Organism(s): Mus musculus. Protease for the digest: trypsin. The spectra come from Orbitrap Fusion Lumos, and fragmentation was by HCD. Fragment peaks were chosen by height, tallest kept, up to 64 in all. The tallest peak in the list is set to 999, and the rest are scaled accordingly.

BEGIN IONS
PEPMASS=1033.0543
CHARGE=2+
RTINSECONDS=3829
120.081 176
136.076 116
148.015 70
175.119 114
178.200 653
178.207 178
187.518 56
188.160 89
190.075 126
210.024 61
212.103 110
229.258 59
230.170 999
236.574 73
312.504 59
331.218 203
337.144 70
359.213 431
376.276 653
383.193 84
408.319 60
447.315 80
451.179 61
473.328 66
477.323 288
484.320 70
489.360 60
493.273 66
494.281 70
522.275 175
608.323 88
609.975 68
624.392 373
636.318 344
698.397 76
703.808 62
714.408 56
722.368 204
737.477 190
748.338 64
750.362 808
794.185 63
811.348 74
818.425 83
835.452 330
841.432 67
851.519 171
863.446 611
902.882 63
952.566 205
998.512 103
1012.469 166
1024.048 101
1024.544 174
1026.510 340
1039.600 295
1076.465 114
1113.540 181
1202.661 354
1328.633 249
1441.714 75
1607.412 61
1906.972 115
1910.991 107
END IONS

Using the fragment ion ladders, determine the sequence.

Neutral precursor mass: 2064.094 Da, from m/z 1033.0543 at charge 2+.

y-ion ladder, read starting at the C-terminus, from H2O plus a proton (19.018):
y1 376.276: +357.258 = K(+229.16)
y2 477.323: +101.047 = T
y3 624.392: +147.069 = F
y4 737.477: +113.085 = L/I
y5 851.519: +114.042 = N
y6 952.566: +101.047 = T
y7 1039.600: +87.034 = S
y8 1202.661: +163.061 = Y
The whole peptide (MH+) lies 862.44 above the last y ion, matching a stretch of undetermined residues

Reading the b ions from the N-terminus, with a proton (1.007) as the start:
b1 359.213: +358.206 = E with the terminal +229.16
b2 522.275: +163.062 = Y
b3 636.318: +114.043 = N
b4 750.362: +114.044 = N
b5 863.446: +113.084 = L/I
b6 1026.510: +163.064 = Y
b7 1113.540: +87.030 = S
b9 1328.633: +215.093 = a gap (could be N + T, or Q + S, in either order)
b10 1441.714: +113.081 = L/I
The whole peptide (MH+ - H2O) lies 605.38 above the last b ion, matching a stretch of undetermined residues

The sequence assigned to this spectrum is (+229.16)-EYNNIYSTNIFTK(+229.16), and its computed mass is 2064.093 Da. The ladders do not distinguish L from I.

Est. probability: 99%
Fragment annotation: 376.276 (y(1)), 477.323 (y(2)), 624.392 (y(3)), 737.477 (y(4)), 851.519 (y(5)), 952.566 (y(6)), 1039.600 (y(7)), 1202.661 (y(8)), 359.213 (b(1)), 522.275 (b(2)), 636.318 (b(3)), 750.362 (b(4)), 863.446 (b(5)), 1026.510 (b(6)), 1113.540 (b(7)), 1328.633 (b(9)), 1441.714 (b(10)), 331.218 (a(1)), 494.281 (a(2)), 608.323 (a(3)), 722.368 (a(4)), 835.452 (a(5)), 998.512 (a(6)), 1024.048 (prec-H2O²⁺), 1024.544 (prec-NH3²⁺), 120.081 (imm F), 136.076 (imm Y), 230.170 (tag ion)